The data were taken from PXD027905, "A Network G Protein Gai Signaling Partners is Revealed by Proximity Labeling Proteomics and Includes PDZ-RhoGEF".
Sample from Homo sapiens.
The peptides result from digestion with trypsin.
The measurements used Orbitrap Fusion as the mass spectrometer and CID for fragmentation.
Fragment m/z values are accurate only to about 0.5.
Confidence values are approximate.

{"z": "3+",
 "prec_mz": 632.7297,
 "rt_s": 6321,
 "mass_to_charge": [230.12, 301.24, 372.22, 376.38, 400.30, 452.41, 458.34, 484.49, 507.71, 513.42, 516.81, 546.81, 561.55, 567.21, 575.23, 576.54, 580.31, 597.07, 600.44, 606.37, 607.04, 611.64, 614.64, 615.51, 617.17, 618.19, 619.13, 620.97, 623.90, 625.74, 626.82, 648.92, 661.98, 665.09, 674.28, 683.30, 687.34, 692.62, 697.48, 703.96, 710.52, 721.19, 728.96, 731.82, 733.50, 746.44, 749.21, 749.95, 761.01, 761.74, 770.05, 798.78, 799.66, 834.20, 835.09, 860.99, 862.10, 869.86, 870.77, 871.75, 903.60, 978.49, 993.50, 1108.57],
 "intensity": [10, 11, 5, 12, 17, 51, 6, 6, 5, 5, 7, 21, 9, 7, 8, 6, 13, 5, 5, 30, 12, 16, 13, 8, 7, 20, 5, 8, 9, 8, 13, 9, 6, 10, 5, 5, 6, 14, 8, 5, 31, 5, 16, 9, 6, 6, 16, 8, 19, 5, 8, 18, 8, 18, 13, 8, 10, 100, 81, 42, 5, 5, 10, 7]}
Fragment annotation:
* 301.24 = b1
* 372.22 = a2
* 376.38 = y1
* 400.30 = b2
* 452.41 = y4++
* 513.42 = b3
* 600.44 = b4
* 626.82 = prec-H2O+++
* 648.92 = y7++
* 692.62 = y8++
* 733.50 = y2
* 749.21 = y9++
* 761.01 = b10++
* 798.78 = y10++
* 903.60 = y4
* 993.50 = b7
Best hit: [TMT6plex]-AVISYTEGLK[TMT6plex]K[TMT6plex]
P(correct): 0.99
PTMs: a TMT 6/10/11-plex tag on the N-terminus, a TMT 6/10/11-plex tag on K10 and a TMT 6/10/11-plex tag on K11
Chemical formula: C79[13C]12H153N16[15N]3O23
Mass error: -1.5 ppm
Explained intensity: 25%
Source protein: Tetratricopeptide repeat protein 4 (TTC4, O95801)
Protein positions: 98-108
Protein's organism: Homo sapiens
Observed mass: 1895.167 Da
Residues the ladder does not order: Y5-E7, G8-L9